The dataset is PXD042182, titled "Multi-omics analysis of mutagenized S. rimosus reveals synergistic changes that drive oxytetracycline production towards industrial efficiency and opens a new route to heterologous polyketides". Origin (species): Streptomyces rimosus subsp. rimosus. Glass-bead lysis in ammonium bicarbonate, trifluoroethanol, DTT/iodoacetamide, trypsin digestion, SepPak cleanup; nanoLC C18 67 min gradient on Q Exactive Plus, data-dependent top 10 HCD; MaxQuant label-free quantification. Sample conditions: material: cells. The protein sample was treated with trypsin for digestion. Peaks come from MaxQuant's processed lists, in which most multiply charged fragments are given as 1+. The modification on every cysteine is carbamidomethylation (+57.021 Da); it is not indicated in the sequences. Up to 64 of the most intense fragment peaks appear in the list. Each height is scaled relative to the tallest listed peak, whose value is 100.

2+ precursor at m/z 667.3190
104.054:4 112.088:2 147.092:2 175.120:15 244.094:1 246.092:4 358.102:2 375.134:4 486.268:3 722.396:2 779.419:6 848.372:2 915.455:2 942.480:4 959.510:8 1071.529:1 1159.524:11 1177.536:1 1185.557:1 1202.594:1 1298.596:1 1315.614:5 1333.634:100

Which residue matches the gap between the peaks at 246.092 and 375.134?
The two peaks differ by 129.042; this matches glutamate (E), residue mass 129.043.

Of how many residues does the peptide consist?
11 residues long.

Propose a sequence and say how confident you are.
{"MNEYGPRPVDR": "almost certain"}

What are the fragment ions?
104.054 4 imm(M)
112.088 2 imm(R-NH3)
147.092 2 ?
175.120 15 y1
244.094 1 ?
246.092 4 b2
358.102 2 ?
375.134 4 b3
486.268 3 y4
722.396 2 y6-NH3
779.419 6 y7-NH3
848.372 2 b7
915.455 2 ?
942.480 4 y8-NH3
959.510 8 y8
1071.529 1 y9-NH3
1159.524 11 b10
1177.536 1 ?
1185.557 1 ?
1202.594 1 y10
1298.596 1 ?
1315.614 5 ?
1333.634 100 parent

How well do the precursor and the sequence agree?
Against the calculated m/z of 667.3195, the error is -0.8 ppm.

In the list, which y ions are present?
y1, y4, y8 and y10.

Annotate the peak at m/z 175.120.
The peak at m/z 175.120 is y1: the last residue (R), charge 1+.

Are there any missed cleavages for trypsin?
None were missed.